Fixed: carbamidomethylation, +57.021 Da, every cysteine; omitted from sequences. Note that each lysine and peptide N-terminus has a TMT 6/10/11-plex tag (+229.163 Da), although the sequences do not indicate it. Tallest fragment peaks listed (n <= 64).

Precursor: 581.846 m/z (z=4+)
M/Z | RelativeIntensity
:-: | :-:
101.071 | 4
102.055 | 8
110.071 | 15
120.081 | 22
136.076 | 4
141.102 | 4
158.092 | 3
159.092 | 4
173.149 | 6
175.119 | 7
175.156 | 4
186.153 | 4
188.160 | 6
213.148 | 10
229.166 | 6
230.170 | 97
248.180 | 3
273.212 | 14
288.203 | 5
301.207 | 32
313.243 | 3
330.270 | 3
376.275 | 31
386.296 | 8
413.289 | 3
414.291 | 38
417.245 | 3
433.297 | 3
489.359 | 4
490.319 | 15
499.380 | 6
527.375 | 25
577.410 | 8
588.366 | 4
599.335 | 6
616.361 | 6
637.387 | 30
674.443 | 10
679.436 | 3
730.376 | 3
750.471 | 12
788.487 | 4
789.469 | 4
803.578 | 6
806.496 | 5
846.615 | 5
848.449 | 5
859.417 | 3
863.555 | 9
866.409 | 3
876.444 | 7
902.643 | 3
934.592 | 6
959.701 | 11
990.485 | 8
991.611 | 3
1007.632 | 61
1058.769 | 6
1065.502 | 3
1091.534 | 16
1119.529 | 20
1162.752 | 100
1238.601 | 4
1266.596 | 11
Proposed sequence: RTEMENEFVLIKK (0.98)
Calculated monoisotopic mass: 2323.3542 Da | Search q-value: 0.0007 | Source protein: Keratin, type II cytoskeletal 8 (KRT8, P05787) | Protein positions: 186-198 | Organism: Homo sapiens | Order not fixed by the main ion series: R1-E3, M4-E5, I11-K12
Assigned peaks: 230.170 is whole tag, 376.275 is y1, 120.081 is F immonium, 1119.529 is b7, 1091.534 is a7, 959.701 is y4, 1266.596 is b8, 990.485 is b6, 102.055 is E immonium, 876.444 is b5, 616.361 is b3, 1058.769 is y5, 599.335 is b3-NH3, 848.449 is a5, 846.615 is y3, 1238.601 is a8, 588.366 is a3, 859.417 is b5-NH3, 730.376 is b4-NH3

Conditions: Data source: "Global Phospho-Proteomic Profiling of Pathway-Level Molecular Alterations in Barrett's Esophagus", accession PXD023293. The specimen is from Homo sapiens. Cleaved with trypsin. Measurements were performed with Q Exactive HF-X as the instrument. Multiply charged fragments may be listed at their singly charged m/z, since the data were charge-deconvoluted.